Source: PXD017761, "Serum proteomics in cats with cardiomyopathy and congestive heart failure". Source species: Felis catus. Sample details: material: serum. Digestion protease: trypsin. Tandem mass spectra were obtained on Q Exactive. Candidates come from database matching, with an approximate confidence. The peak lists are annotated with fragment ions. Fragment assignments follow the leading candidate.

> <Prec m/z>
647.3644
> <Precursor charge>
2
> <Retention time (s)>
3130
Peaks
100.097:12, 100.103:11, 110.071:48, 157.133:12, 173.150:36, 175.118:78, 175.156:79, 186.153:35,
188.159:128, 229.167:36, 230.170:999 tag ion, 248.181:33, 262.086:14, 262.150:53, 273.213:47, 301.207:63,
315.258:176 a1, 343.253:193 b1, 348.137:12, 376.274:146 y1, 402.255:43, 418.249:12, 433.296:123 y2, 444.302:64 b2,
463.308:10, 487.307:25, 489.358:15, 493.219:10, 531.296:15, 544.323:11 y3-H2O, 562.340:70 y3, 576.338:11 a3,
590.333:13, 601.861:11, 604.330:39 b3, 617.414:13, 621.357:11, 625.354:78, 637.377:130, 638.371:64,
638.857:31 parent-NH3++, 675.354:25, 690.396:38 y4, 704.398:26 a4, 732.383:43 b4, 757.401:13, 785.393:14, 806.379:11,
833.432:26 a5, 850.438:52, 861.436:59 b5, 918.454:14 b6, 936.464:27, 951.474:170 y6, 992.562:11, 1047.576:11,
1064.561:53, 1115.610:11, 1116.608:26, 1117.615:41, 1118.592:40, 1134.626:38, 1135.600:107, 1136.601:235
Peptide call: [TMT6plex]-ITC[Carbamidomethyl]QEGK[TMT6plex] - very strong, 99%
Elemental formula: C49[13C]8H98N12[15N]2O17S
Mass error: -1.7 ppm
Share of listed intensity explained: 55%
Bond coverage: 6 of 6
Precursor neutral mass: 1292.714 Da
Order taken from the database: none